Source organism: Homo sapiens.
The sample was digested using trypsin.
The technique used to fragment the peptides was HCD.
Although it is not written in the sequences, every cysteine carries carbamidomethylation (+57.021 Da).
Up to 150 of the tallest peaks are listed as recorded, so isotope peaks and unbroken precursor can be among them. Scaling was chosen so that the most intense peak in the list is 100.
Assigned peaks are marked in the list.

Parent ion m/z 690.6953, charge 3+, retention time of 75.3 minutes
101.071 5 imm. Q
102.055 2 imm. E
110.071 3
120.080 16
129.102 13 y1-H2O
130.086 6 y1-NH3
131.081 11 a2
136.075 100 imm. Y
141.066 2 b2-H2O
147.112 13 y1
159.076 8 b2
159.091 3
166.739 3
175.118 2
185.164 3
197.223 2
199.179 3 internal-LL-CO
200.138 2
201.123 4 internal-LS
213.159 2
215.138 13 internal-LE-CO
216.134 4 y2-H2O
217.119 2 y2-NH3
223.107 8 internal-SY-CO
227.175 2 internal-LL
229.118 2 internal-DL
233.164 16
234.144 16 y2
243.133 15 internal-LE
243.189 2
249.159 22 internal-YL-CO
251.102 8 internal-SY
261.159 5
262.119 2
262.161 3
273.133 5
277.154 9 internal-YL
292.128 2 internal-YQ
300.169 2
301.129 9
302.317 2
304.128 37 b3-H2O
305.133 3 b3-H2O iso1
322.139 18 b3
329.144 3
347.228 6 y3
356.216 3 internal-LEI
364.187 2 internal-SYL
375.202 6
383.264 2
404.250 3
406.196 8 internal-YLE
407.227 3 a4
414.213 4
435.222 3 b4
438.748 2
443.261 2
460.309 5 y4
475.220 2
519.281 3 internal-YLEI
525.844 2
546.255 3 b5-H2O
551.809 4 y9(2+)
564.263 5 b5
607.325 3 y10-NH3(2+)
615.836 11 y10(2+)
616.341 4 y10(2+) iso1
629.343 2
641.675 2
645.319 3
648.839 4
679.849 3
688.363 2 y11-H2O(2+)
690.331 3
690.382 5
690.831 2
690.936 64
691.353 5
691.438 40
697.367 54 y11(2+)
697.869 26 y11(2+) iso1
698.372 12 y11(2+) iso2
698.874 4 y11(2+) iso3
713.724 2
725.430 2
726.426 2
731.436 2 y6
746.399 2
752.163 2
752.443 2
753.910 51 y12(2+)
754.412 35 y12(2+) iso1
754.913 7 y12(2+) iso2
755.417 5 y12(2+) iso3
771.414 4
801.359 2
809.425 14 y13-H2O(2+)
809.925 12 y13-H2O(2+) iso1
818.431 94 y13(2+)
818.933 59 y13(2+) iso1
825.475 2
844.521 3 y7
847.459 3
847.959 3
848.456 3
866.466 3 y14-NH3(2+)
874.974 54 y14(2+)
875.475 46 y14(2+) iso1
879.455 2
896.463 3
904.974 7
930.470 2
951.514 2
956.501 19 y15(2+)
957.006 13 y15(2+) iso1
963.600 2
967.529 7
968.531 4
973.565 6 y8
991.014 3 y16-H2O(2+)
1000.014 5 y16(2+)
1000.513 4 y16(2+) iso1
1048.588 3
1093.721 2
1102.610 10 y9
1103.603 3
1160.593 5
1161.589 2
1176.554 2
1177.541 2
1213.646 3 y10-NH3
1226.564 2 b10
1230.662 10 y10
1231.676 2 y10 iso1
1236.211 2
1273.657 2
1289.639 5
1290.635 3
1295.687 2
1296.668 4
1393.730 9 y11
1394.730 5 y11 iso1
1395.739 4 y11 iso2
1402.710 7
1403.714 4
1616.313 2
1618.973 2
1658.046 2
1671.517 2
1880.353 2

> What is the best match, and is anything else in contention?
  ASYLEIYQEEIRDLLSK - confident, 99%

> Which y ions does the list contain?
y1, y2, y3, y4, y6, y7, y8, y9, y10, y11, y12, y13, y14, y15 and y16.

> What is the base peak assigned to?
Ion: imm. Y. m/z: 136.075. Corresponds to the immonium ion of tyrosine.